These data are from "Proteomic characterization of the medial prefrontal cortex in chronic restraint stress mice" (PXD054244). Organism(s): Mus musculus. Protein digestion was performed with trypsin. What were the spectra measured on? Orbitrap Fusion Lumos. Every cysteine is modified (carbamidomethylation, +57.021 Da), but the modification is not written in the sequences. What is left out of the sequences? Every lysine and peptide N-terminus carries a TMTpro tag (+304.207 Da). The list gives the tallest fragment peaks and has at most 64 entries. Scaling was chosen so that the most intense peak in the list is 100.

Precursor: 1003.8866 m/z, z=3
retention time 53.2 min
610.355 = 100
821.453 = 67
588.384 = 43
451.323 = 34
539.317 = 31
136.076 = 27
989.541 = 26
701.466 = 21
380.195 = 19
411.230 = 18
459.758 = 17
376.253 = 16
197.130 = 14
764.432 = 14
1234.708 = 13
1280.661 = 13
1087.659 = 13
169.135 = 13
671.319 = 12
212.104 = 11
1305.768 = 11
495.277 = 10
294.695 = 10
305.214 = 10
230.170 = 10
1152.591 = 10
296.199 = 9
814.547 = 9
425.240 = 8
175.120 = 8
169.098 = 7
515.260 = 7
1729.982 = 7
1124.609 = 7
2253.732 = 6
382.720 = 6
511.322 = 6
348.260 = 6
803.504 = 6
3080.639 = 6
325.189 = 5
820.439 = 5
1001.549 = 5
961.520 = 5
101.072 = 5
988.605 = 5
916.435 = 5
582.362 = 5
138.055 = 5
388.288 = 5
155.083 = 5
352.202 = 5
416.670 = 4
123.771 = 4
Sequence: AYAPGGPAYQPVVEAFGTDILHK [99%]
Modifications: only the fixed ones
Theoretical neutral mass: 3008.6257 Da
Error: +4.1 ppm
Cleavages seen: 15 of 22
From protein: Bifunctional coenzyme A synthase (Coasy, Q9DBL7)
Location: 394-416
Organism: Mus musculus
Neutral mass: 3008.638 Da
Residues whose order the peaks leave open: P4-G5, P7-A8, P11-E14, G17-D19
Annotation:
610.355 = 100 = b3+
821.453 = 67 = b6+
588.384 = 43 = y2+
451.323 = 34 = y1+
539.317 = 31 = b2+
136.076 = 27 = Imm-Y
989.541 = 26 = b8+
701.466 = 21 = y3+
380.195 = 19 = internal-PGGPA
411.230 = 18 = ?
459.758 = 17 = ?
376.253 = 16 = b1+
197.130 = 14 = internal-PV
764.432 = 14 = b5+
1234.708 = 13 = y8+
1280.661 = 13 = b10+
1087.659 = 13 = y7+
169.135 = 13 = internal-PV-CO
671.319 = 12 = ?
212.104 = 11 = internal-PGG
1305.768 = 11 = y9+
495.277 = 10 = ?
294.695 = 10 = y2++
305.214 = 10 = whole tag
230.170 = 10 = ?
1152.591 = 10 = b9+
296.199 = 9 = internal-PVV
814.547 = 9 = y4+
425.240 = 8 = internal-PVVE
175.120 = 8 = ?
169.098 = 7 = internal-AP
515.260 = 7 = ?
1729.982 = 7 = y13+
1124.609 = 7 = a9+
2253.732 = 6 = ?
382.720 = 6 = ?
511.322 = 6 = a2+
348.260 = 6 = a1+
803.504 = 6 = ?
3080.639 = 6 = ?
325.189 = 5 = internal-QPV
820.439 = 5 = ?
1001.549 = 5 = ?
961.520 = 5 = ?
101.072 = 5 = Imm-Q
988.605 = 5 = ?
916.435 = 5 = ?
582.362 = 5 = a3+
138.055 = 5 = ?
388.288 = 5 = ?
155.083 = 5 = internal-PG
352.202 = 5 = ?
416.670 = 4 = ?
123.771 = 4 = ?